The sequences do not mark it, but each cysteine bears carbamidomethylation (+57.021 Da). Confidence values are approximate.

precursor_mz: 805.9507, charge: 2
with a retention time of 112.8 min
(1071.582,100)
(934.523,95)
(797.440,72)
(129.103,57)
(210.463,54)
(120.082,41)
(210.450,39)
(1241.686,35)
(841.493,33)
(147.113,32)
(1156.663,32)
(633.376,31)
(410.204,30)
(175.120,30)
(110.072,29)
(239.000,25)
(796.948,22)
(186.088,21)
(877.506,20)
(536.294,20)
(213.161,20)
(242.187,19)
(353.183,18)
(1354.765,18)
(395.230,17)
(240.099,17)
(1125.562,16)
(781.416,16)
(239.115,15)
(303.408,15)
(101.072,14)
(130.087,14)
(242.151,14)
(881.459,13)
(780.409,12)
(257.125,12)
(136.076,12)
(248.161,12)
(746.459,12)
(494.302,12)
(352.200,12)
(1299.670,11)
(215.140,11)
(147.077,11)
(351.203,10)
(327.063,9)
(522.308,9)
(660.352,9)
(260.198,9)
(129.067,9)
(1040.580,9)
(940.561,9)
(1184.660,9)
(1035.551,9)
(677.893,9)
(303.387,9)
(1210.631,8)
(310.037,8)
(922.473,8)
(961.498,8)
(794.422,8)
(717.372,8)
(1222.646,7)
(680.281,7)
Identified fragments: y1 +R = 175.120 | y5 = 633.376 | y6 +L = 746.459 | y7 +M = 877.506 | y8 +G = 934.523 | y9 +H = 1071.582 | y9^2 = 536.294 | y10 +I = 1184.660 | y11 +G = 1241.686 | y12 +L = 1354.765 | y12^2 = 677.893 | b2 +QQ = 257.125 | b2-H2O = 239.115 | b2-NH3 = 240.099 | b3-H2O = 352.200 | b3-NH3 = 353.183 | b4-NH3 = 410.204 | b5-H2O = 522.308 | b6-NH3 = 660.352 | b7-NH3 = 717.372 | b9-NH3 = 961.498 | a1 = 101.072 | precursor-H2O^2 = 796.948 | precursor-NH3^2 = 797.440 | internal QL = 242.151 | H immonium = 110.072 | Y immonium = 136.076
Top candidate: QQLGIHGMLPYVVR
Probability: 0.99
Modifications: none
Precursor mass error: +6.6 ppm
Explained intensity: 51%
Precursor neutral mass: 1609.887 Da

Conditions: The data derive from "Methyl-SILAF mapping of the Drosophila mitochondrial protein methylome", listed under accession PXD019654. The specimen is from Drosophila melanogaster. Proteins were subjected to digestion with trypsin. These are HCD spectra.